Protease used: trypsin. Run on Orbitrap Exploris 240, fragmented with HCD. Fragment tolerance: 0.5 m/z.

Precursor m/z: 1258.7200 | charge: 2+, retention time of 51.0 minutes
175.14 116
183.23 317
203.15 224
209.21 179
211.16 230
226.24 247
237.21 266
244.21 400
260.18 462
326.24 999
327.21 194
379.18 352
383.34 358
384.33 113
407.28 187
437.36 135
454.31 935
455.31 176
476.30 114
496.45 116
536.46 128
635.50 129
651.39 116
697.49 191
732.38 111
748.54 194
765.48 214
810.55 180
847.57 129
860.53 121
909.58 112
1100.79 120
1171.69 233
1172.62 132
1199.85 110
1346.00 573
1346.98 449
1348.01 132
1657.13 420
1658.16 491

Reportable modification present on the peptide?
No reportable modification.

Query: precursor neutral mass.
2515.425 Da [(m/z − 1.00728) × 2].

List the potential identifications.
AMGFPLDKPVDPLLLVLSNIHVK 99%

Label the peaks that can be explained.
  1346.00 y12
  1658.16 y15+i
  260.18 b3
  1346.98 y12+i
  1657.13 y15
  383.34 y3
  379.18 a4
  1171.69 b11
  203.15 b2
  697.49 y6
  407.28 b4
  810.55 y7
  1172.62 b11+i
  860.53 b8
  496.45 y4
  175.14 a2
  476.30 a5
  384.33 y3+i
  909.58 y8
  732.38 b7

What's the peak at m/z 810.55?
The peak at m/z 810.55 is the ion y7, which here means the last 7 residues (LSNIHVK), charge 1+.

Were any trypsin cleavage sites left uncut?
No site was missed.

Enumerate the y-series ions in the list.
y3, y4, y6, y7, y8, y12 and y15.